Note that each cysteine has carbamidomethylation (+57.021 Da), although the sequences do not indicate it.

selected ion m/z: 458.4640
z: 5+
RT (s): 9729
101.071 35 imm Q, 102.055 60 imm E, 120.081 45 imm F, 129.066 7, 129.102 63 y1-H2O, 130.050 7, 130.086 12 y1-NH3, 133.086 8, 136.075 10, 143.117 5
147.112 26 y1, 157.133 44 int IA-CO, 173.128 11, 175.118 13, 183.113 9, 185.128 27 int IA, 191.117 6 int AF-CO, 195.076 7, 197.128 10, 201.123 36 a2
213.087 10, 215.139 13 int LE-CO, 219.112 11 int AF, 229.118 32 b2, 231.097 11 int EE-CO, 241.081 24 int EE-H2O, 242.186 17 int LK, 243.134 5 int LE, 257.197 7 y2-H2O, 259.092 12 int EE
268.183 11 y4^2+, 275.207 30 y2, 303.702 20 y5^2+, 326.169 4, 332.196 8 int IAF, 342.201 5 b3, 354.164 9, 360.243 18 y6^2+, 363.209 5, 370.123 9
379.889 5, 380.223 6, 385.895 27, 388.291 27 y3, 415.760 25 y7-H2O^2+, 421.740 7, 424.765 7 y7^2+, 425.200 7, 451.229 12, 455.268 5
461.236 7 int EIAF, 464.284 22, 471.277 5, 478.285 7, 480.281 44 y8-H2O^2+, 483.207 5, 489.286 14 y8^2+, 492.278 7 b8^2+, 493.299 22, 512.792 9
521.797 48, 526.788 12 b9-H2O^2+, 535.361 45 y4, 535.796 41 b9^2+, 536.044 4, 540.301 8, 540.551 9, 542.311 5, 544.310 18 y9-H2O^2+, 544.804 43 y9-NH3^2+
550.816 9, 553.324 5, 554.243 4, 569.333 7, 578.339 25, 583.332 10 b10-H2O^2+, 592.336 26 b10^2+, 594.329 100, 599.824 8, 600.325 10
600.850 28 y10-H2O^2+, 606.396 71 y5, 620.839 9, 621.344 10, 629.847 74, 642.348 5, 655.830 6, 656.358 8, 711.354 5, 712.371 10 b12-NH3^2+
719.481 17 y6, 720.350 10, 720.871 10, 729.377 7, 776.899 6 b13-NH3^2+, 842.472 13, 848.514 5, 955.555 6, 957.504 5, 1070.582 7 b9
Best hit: LDLERKVESLQEEIAFLKK
Confidence: 99%
PTMs: none
Formula: C103H174N26O32
Monoisotopic mass: 2287.2787 Da
Precursor mass error: +2.1 ppm
Intensity explained: 61%
Taxon: Homo sapiens
Neutral mass: 2287.284 Da

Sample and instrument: The sample derives from Homo sapiens. Sample details: material: prostate tissue (FFPE radical prostatectomy); extract: whole cell protein extract, SAX fractionated; method: Super-SILAC spike-in reference, Q Exactive. Peptides were produced with trypsin as the protease. Frag. method: HCD.